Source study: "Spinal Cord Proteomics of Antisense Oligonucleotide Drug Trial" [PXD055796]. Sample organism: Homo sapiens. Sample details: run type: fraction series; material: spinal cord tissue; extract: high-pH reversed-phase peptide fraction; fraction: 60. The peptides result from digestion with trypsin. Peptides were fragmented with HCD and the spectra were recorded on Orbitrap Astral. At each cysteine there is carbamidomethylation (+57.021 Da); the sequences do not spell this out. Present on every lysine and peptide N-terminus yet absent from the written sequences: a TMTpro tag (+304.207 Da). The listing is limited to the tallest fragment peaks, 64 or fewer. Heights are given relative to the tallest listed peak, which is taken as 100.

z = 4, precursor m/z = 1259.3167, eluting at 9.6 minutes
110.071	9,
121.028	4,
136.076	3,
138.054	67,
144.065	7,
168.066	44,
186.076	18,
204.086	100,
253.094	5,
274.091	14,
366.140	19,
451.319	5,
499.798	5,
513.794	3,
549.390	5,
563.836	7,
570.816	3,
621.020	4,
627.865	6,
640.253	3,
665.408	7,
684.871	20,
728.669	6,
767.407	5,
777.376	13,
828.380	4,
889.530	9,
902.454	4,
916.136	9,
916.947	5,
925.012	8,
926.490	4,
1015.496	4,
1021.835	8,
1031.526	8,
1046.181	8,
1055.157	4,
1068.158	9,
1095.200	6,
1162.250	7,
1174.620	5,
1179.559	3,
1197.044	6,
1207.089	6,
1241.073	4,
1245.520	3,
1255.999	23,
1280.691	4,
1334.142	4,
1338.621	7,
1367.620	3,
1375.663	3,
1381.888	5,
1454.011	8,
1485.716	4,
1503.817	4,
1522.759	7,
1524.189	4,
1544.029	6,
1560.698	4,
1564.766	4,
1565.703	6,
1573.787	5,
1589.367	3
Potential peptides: no confident match